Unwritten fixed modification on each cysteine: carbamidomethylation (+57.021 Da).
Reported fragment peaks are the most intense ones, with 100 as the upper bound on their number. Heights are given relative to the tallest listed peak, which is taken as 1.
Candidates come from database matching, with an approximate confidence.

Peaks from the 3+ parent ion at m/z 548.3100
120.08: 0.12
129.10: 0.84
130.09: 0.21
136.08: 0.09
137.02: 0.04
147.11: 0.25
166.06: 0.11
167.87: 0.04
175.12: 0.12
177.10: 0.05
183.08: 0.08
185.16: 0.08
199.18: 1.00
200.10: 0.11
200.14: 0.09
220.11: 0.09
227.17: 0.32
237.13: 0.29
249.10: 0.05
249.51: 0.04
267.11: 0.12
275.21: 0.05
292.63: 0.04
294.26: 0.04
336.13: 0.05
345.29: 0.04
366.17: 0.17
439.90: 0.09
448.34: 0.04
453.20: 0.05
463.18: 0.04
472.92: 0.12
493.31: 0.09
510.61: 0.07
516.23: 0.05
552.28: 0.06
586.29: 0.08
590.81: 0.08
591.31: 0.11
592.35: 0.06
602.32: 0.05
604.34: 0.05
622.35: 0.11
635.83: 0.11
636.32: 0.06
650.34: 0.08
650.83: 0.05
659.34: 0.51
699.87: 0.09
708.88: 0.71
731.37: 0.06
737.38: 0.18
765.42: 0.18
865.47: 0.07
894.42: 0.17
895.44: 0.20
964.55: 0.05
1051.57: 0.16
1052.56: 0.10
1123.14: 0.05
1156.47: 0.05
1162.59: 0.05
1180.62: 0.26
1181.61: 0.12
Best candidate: LIVHESVKDEFAKK [99%]
PTMs: none
Precursor error: -0.5 ppm
Bonds covered: 12 of 13
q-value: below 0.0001
Precursor neutral mass: 1641.908 Da
Residues whose order the peaks leave open: F11-A12
Fragment ions: 147.11 (y1+) | 275.21 (y2+) | 493.31 (y4+) | 622.35 (y5+) | 737.38 (y6+) | 865.47 (y7+) | 964.55 (y8+) | 1051.57 (y9+) | 1180.62 (y10+) | 590.81 (y10++) | 659.34 (y11++) | 439.90 (y11+++) | 708.88 (y12++) | 472.92 (y12+++) | 765.42 (y13++) | 510.61 (y13+++) | 227.17 (b2+) | 592.35 (b5+) | 129.10 (y1-H2O+) | 130.09 (y1-NH3+) | 604.34 (y5-H2O+) | 1162.59 (y10-H2O+) | 650.34 (y11-H2O++) | 650.83 (y11-NH3++) | 699.87 (y12-H2O++) | 199.18 (a2+) | 200.14 (internal AK) | 237.13 (internal VH) | 249.10 (internal HE-H2O) | 267.11 (internal HE) | 366.17 (internal VHE) | 463.18 (internal DEFA) | 120.08 (Imm-F) | 591.31 (y10++ M+1)

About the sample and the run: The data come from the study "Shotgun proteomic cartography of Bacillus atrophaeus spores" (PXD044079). The sample was prepared from Bacillus atrophaeus ATCC 9372. Sample conditions: strain: ATCC 9372; material: spores; extract: SDS-PAGE single band, trypsin digest. The protein sample was treated with trypsin for digestion. MS used: Q Exactive HF.